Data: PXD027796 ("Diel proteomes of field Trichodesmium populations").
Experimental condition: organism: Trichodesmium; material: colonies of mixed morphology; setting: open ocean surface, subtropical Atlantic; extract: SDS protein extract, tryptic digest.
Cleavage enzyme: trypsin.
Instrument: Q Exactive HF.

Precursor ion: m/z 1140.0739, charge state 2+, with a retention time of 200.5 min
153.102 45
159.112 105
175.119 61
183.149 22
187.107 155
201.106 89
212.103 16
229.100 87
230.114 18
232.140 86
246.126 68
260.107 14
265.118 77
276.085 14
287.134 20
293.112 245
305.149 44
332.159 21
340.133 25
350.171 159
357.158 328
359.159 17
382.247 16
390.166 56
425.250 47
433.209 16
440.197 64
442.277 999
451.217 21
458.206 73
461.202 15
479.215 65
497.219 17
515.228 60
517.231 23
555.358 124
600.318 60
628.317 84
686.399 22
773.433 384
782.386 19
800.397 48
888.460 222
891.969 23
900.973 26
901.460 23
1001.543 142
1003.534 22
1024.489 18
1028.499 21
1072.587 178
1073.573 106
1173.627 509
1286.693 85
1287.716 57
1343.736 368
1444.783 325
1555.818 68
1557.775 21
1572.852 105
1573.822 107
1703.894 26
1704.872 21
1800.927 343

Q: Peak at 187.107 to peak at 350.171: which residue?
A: Observed 163.064, residue mass 163.063, matched to tyrosine (Y).

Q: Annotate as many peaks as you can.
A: 442.28 = y4+; 1173.63 = y11+; 773.43 = y7+; 1343.74 = y13+; 1800.93 = y17+; 357.16 = PMQ internal; 1444.78 = y14+; 293.11 = YE internal; 888.46 = y8+; 1072.59 = y10+; 350.17 = b3+; 187.11 = b2+; 1001.54 = y9+; 555.36 = y5+; 1572.85 = y15+; 159.11 = a2+; 201.11 = PM-CO internal; 229.10 = PM internal; 232.14 = y2+; 265.12 = YE-CO internal; 458.21 = PMQT internal; 1555.82 = y15-NH3+; 479.22 = b4+; 175.12 = y1+; 515.23 = PMQTG internal; 390.17 = YEP internal; 425.25 = y4-NH3+; 1703.89 = y16+; 900.97 = y17++; 891.97 = y17-H2O++; 686.40 = y6+; 451.22 = a4+; 332.16 = b3-H2O+; 287.13 = QTG internal; 230.11 = QT internal; 212.10 = QT-H2O internal; 461.20 = b4-H2O+; 260.11 = MQ internal

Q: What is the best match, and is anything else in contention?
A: SVYEPMQTGITAIDSMIPIGR (prob. 0.99)

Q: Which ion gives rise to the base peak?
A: The peak at m/z 442.277 is assigned to y4+, which represents the last 4 residues (PIGR), charge 1+.

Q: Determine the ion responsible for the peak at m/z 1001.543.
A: The ion y9+ accounts for m/z 1001.543: the last 9 residues (IDSMIPIGR), charge 1+.